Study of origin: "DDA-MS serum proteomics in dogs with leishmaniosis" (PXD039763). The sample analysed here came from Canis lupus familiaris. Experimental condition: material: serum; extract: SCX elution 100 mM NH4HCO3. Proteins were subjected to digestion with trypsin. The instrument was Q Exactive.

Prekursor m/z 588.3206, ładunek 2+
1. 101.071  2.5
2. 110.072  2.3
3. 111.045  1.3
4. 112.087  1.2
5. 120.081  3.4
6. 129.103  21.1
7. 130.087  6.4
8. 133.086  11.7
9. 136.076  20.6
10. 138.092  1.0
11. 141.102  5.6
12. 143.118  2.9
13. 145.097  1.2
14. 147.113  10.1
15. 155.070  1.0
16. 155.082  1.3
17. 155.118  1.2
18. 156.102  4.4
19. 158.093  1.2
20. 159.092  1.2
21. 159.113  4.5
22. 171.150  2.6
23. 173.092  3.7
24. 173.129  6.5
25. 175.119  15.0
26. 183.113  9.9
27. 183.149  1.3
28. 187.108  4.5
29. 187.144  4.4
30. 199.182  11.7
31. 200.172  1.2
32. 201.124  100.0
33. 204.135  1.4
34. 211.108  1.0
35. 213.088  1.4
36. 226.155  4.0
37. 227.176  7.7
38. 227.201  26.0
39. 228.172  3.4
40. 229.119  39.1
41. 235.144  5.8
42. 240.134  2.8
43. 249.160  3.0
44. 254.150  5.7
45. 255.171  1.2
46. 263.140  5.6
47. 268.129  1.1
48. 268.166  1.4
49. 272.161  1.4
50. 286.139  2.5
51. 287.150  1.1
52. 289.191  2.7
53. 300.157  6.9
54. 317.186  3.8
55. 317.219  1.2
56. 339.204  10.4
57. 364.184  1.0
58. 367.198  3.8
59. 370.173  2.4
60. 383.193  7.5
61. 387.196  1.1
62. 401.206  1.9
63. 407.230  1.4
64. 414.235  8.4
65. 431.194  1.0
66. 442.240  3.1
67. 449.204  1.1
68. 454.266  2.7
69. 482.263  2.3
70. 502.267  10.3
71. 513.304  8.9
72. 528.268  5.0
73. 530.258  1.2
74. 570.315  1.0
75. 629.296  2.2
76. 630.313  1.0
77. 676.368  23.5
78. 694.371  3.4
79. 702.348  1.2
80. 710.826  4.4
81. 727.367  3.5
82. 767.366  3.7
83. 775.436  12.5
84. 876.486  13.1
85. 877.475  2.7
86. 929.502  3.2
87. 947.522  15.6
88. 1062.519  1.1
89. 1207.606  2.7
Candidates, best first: {"DLATVYVD[Dehydrated]AVK": "good, 90%"}
Monoisotopic mass: 1174.6234 Da; Precursor mass error: +2.8 ppm; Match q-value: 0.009; Source protein: Apolipoprotein A-I (APOA1, P02648); Location: 36-46; Observed mass: 1174.627 Da; Residues whose order the peaks leave open: D1-L2, A9-V10
Peak assignments:
  129.103 y1-18
  130.087 y1-17
  136.076 imm(Y)
  145.097 internal AT-28
  147.113 y1
  155.082 internal AT-18
  173.092 internal AT
  201.124 a2
  211.108 b2-18
  228.172 y2-18
  229.119 b2
  235.144 internal VY-28
  263.140 internal VY
  268.129 internal VD[Dehydrated]A
  272.161 a3
  300.157 b3
  317.219 y3
  367.198 internal VD[Dehydrated]AV
  383.193 b4-18
  401.206 b4
  414.235 y4
  431.194 internal YVD[Dehydrated]A
  482.263 b5-18
  513.304 y5
  676.368 y6
  775.436 y7
  876.486 y8
  929.502 y9-18
  947.522 y9